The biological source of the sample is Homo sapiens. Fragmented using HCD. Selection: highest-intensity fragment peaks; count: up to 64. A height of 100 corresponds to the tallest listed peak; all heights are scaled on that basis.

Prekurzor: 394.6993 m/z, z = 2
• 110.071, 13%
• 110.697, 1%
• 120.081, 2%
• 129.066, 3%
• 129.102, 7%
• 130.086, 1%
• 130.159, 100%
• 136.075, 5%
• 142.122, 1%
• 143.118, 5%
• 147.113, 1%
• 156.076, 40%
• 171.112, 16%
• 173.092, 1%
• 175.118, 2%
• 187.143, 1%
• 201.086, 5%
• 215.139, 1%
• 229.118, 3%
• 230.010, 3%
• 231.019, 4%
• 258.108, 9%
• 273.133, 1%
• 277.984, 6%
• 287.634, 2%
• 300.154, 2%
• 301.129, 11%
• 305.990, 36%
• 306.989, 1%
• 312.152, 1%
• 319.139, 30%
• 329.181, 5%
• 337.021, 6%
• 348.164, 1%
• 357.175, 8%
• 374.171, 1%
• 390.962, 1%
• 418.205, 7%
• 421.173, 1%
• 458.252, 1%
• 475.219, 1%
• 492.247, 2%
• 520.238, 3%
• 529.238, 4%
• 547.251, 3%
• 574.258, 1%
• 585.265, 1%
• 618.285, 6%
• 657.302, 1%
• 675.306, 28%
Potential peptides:
- IGAEVYH 0.70
- LGAEVYH 0.30
These differ only by I and L, which have the same mass.
Annotation (best match): y1 = 156.076 | y2 = 319.139 | y6 = 675.306 | b2 = 171.112 | immonium H = 110.071 | y2-H2O = 301.129 | internal GAE = 258.108 | internal GAEV = 357.175 | y3 = 418.205 | y5 = 618.285 | immonium Y = 136.075 | a2 = 143.118 | y4-H2O = 529.238 | y4 = 547.251 | internal AEV = 300.154 | y6-H2O = 657.302